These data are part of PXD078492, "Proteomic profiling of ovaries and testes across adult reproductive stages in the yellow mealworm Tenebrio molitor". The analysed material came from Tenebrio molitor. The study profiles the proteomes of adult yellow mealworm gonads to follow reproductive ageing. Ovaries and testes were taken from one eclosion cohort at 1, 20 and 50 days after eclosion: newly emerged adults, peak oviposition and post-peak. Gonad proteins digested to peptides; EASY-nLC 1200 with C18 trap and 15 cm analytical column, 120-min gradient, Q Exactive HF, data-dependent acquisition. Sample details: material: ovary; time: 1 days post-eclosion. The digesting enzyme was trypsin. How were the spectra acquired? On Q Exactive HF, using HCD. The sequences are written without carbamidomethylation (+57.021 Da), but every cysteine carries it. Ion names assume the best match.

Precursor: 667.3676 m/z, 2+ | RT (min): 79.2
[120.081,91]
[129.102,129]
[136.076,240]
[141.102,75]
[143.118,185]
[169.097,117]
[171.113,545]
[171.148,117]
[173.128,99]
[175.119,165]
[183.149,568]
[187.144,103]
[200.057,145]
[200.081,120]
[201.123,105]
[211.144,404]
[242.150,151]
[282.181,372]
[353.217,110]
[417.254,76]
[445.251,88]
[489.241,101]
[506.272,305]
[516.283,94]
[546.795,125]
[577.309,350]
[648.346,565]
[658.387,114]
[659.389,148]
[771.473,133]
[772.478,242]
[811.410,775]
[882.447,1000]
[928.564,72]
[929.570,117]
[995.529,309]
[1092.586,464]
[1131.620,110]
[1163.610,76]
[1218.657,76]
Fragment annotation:
175.119  y(1)
506.272  y(4)
577.309  y(5)
648.346  y(6)
811.410  y(7)
882.447  y(8)
995.529  y(9)
1092.586  y(10)
546.795  y(10) 2+
1163.610  y(11)
171.113  b(2)
242.150  b(3)
489.241  y(4)-NH3
143.118  a(2)
141.102  int. AP-CO
169.097  int. AP
183.149  int. PL-CO
211.144  int. PL
282.181  int. APL
353.217  int. AAPL
516.283  int. PLAYA
136.076  imm. Y
Candidate sequences:
1. VAAPLAYAAPYAR (99%)
PTMs: none
Elemental formula: C63H96N16O16
Mass error: +1.2 ppm
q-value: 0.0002
Neutral mass: 1332.721 Da
Order not shown by the fragments: V1-A2, P10-A12